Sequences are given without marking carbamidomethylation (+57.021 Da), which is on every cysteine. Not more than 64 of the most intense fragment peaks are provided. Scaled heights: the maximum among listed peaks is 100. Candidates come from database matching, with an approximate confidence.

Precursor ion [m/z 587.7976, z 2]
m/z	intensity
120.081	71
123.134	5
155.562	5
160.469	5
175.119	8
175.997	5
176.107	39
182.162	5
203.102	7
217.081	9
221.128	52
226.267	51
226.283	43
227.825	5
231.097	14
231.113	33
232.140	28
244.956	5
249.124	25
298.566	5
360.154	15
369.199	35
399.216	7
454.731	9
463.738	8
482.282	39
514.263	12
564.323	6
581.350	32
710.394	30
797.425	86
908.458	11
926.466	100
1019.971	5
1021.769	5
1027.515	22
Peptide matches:
* FTESEVIHGR (almost certain, 99%)
PTMs: none; Monoisotopic mass: 1173.5778 Da; Error: +2.4 ppm; Matched intensity: 78%; Backbone bonds with an ion: 9 of 9; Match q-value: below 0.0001; Observed mass: 1173.581 Da; Stretches of unproven order: none
Fragment annotation:
926.466: y8
797.425: y7
120.081: Imm-F
221.128: a2
482.282: y4
369.199: y3
231.113: b2-H2O
581.350: y5
710.394: y6
232.140: y2
249.124: b2
1027.515: y9
360.154: b3-H2O
231.097: int. TE
514.263: y9++
908.458: y8-H2O
454.731: y8-H2O++
217.081: int. ES
175.119: y1
463.738: y8++
399.216: y7++
203.102: int. TE-CO
564.323: y5-NH3

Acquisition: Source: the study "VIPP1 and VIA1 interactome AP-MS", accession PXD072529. Organisms in this study: Synechocystis sp. PCC 6803 and Chlamydomonas reinhardtii. Conditions of this sample: extract: co-immunoprecipitation eluate, in-gel trypsin digest. Proteolysis: trypsin. Fragment ions were generated by HCD.